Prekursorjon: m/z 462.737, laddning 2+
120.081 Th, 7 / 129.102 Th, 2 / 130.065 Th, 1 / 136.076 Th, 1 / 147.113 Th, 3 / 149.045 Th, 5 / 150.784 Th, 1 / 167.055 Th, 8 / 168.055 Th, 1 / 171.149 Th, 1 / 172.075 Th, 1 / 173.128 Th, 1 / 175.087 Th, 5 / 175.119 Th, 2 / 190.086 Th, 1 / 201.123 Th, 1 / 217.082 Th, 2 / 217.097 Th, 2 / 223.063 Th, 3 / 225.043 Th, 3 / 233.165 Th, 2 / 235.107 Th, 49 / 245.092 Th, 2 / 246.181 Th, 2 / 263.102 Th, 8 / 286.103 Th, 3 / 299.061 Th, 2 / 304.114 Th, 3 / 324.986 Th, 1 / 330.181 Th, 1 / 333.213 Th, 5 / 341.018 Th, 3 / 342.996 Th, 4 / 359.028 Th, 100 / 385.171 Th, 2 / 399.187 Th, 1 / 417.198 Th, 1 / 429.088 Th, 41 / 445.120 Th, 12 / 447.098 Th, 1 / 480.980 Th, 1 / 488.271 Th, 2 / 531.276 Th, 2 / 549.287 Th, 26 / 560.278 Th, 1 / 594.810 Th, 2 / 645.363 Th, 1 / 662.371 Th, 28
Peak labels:
120.08: F immonium
129.10: y1-H2O
147.11: y1
235.11: a2
245.09: b2-H2O
246.18: y2
263.10: b2
286.10: internal SES-H2O
304.11: internal SES
333.21: y3
417.20: internal ISES
531.28: y5-H2O
549.29: y5
662.37: y6
Best match: DFISESVK - 99%
Chemical formula: C41H65N9O15
Intensity explained: 39%
Backbone bonds with an ion: 5 of 7
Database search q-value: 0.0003
Source protein: Aspartate aminotransferase (CHLRE_06g257950v5, A0A2K3DMH6)
Taxon: Chlamydomonas reinhardtii
Order not shown by the fragments: D1-F2, S4-E5

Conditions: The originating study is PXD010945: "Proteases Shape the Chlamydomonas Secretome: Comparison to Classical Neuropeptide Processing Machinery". The sample is from Chlamydomonas reinhardtii. Recorded for this sample: material: soluble secretome of mating gametes; extract: SDS-PAGE gel slice, tryptic digest. The proteins had been digested by trypsin. The mass spectrometer was Orbitrap Fusion.